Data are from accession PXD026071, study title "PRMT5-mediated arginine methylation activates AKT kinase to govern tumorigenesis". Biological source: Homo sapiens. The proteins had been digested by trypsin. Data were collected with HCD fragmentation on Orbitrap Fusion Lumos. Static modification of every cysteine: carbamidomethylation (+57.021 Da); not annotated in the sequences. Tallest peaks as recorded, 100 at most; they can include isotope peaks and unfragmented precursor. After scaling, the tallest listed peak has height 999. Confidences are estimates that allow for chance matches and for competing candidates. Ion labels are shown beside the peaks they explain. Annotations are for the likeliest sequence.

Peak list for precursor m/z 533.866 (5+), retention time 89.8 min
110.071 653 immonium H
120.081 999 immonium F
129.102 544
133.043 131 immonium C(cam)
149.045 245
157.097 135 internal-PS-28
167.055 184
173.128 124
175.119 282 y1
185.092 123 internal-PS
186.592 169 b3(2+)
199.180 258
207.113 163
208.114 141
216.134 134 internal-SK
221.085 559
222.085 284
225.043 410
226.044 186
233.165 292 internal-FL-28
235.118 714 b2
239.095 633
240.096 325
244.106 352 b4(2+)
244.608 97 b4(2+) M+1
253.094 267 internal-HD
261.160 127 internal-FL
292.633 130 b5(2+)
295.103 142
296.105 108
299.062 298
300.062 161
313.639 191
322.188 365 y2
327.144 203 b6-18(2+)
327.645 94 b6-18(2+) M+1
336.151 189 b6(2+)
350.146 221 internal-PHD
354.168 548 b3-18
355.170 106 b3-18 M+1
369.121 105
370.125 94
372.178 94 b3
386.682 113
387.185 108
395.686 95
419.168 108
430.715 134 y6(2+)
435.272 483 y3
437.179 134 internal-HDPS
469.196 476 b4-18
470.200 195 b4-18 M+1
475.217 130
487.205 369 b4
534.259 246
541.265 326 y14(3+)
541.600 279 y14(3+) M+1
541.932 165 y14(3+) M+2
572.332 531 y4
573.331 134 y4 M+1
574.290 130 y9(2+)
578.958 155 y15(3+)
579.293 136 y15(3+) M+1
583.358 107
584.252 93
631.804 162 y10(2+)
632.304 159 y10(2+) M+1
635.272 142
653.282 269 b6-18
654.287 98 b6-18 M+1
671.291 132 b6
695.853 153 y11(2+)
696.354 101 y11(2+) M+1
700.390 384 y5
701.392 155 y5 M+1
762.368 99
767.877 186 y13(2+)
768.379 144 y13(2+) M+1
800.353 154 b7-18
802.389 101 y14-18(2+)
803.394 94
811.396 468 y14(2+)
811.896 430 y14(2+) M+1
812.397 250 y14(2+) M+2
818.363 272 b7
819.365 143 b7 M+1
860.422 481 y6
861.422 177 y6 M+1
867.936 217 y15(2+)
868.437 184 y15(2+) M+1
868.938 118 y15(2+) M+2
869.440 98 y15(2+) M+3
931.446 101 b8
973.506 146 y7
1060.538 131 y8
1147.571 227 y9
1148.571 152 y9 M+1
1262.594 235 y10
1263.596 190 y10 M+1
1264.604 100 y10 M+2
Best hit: HPHDPSFLLSGSKDSSLCQHLFR
Probability correct: 99%
Modified residues: only the fixed ones
Calculated mass: 2664.2867 Da
Intensity explained: 72%
Bond coverage: 20 of 22
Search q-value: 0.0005
Protein: GATOR2 complex protein WDR24 (WDR24, Q96S15)
Location: 307-329
Species: Homo sapiens